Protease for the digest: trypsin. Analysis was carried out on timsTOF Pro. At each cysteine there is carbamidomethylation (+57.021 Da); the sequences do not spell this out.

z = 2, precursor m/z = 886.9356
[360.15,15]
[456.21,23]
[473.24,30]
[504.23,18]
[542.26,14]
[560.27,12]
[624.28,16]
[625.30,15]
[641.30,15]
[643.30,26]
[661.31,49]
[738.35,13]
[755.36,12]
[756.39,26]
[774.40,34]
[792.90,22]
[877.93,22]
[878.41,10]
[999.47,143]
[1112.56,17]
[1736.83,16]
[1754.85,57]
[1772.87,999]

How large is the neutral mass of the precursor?
The calculation (m/z − 1.00728) × 2 returns 1771.857 Da.

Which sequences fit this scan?
* TSGNISTIPFNHENNK, very strong

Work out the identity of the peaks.
360.15 b4, 456.21 b5-NH3, 473.24 b5, 542.26 b6-H2O, 560.27 b6, 624.28 y5-NH3, 643.30 b7-H2O, 661.31 b7, 756.39 b8-H2O, 774.40 b8, 792.90 y14++, 877.93 precursor-H2O++, 999.47 y8, 1112.56 y9, 1772.87 precursor

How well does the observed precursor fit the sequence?
From the calculated m/z, 886.9317, an error of +4.4 ppm follows.